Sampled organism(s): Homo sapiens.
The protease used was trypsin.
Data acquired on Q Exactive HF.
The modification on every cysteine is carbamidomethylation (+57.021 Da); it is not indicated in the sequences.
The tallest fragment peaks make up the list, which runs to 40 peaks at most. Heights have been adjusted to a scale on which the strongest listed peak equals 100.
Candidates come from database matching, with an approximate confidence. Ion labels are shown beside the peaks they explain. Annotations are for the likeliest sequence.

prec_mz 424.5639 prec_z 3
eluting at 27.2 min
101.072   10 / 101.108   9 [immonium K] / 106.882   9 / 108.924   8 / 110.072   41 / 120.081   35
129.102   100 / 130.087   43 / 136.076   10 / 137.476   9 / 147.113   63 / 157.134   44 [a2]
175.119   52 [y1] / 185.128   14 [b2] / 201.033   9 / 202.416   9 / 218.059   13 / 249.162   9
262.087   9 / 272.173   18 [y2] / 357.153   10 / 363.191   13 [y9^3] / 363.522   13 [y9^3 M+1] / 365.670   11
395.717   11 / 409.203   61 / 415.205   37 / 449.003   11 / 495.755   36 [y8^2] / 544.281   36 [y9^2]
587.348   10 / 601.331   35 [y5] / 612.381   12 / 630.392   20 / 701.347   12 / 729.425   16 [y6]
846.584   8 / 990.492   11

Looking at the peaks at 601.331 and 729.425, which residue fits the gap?
The difference is 128.094, which corresponds to lysine (K), residue mass 128.095.

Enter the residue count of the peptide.
It contains 11 residues.

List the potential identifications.
LAPTCKSELPR (firm, 99%)